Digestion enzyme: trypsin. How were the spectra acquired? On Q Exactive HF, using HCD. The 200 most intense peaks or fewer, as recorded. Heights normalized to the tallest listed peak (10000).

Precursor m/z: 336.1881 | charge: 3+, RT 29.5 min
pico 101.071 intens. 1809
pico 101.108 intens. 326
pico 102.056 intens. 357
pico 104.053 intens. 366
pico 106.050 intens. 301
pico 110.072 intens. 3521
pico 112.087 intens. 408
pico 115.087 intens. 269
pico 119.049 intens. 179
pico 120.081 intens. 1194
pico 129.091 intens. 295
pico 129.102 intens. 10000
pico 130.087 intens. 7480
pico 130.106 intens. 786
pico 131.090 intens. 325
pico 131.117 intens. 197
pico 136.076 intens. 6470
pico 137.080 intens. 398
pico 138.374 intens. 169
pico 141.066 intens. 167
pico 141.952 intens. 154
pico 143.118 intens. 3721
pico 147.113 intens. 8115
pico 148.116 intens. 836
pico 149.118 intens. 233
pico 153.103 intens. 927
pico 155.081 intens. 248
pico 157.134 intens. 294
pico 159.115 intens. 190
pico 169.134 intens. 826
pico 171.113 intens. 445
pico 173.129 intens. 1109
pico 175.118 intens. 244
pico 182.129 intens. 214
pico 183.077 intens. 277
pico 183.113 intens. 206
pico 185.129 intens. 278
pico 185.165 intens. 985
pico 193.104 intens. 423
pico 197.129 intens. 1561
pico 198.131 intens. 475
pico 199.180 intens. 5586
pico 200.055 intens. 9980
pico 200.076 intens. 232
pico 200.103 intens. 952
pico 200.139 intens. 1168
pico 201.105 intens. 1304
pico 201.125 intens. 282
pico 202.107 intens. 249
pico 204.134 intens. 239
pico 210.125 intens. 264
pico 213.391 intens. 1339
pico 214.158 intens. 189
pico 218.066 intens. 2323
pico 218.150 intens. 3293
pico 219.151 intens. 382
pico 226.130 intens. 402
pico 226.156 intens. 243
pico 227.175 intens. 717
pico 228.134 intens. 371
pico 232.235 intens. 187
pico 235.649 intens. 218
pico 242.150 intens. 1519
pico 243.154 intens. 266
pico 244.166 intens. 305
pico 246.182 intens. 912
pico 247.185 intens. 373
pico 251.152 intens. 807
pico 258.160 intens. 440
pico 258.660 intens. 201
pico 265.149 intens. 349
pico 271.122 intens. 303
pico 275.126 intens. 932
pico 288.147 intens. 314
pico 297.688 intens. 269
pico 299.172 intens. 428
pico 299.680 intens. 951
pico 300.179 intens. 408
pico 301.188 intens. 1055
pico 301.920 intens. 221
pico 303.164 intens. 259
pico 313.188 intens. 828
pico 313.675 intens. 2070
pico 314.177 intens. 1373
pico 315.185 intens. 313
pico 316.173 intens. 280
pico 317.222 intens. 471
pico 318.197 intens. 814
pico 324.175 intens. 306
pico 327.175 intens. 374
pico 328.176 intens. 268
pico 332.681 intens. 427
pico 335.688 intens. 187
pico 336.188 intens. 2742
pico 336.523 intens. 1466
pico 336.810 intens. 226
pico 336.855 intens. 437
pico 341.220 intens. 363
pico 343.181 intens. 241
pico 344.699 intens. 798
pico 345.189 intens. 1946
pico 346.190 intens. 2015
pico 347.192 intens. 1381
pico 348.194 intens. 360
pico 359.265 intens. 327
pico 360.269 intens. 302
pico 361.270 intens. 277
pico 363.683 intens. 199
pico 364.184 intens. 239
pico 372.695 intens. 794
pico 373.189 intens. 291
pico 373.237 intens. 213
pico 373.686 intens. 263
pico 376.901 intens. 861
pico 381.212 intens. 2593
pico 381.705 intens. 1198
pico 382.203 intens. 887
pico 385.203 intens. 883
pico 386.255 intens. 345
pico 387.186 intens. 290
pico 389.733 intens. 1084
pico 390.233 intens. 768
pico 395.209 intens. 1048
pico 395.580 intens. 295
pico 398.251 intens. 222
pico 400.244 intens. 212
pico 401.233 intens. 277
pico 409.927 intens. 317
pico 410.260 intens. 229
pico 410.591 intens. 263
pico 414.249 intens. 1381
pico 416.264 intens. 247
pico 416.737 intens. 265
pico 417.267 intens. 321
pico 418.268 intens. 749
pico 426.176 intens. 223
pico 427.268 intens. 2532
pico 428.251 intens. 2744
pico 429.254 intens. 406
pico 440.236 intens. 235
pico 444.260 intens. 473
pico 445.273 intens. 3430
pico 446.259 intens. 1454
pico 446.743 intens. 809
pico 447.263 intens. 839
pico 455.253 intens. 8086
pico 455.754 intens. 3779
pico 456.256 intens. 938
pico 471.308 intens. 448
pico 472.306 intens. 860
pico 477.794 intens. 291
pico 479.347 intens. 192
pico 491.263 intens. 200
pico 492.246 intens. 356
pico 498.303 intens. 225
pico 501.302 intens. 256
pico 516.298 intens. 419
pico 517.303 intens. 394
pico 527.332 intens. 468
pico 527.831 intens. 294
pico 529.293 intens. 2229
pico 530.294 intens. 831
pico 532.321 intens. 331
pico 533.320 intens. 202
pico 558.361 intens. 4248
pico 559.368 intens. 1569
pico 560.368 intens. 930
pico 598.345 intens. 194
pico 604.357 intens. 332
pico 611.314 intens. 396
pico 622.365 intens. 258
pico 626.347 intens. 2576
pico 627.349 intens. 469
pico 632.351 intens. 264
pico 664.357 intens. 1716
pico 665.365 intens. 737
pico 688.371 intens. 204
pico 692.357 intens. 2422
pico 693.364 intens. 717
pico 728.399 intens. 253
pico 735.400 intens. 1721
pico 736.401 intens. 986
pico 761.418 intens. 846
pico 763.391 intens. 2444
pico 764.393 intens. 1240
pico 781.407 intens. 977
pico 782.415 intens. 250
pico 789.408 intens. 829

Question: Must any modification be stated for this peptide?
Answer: Modifications to report: none.

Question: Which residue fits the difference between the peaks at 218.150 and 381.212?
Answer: Observed difference: 163.062. Matching residue: tyrosine (Y). Residue mass: 163.063.

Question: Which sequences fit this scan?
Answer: PMRIQYAK (near certain, 99%)

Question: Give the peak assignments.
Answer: 101.071 is Q immonium, 101.108 is K immonium, 104.053 is M immonium, 112.087 is R-NH3 immonium, 129.102 is y(1)-H2O, 130.087 is y(1)-NH3, 130.106 is y(1)-H2O iso1, 131.090 is y(1)-NH3 iso1, 136.076 is Y immonium, 137.080 is Y immonium iso1, 147.113 is y(1), 148.116 is y(1) iso1, 149.118 is y(1) iso2, 193.104 is b(3)²⁺, 200.139 is y(2)-H2O, 201.105 is a(2), 201.125 is y(2)-NH3, 202.107 is a(2) iso1, 218.150 is y(2), 219.151 is y(2) iso1, 303.164 is y(5)-NH3²⁺, 313.675 is b(5)²⁺, 314.177 is b(5)²⁺ iso1, 336.188 is parent³⁺, 336.523 is parent³⁺ iso1, 336.855 is parent³⁺ iso2, 364.184 is y(3)-NH3, 381.212 is y(3), 385.203 is b(3), 389.733 is y(6)²⁺, 390.233 is y(6)²⁺ iso1, 395.209 is b(6)²⁺, 398.251 is internal-RIQ, 401.233 is internal-MRI, 446.743 is y(7)-NH3²⁺, 455.253 is y(7)²⁺, 455.754 is y(7)²⁺ iso1, 456.256 is y(7)²⁺ iso2, 491.263 is y(4)-H2O, 492.246 is y(4)-NH3, 529.293 is internal-MRIQ, 530.294 is internal-MRIQ iso1, 598.345 is a(5), 626.347 is b(5), 627.349 is b(5) iso1, 761.418 is a(6), 789.408 is b(6)

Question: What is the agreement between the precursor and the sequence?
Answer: The m/z calculates to 336.1883, so the error is -0.5 ppm.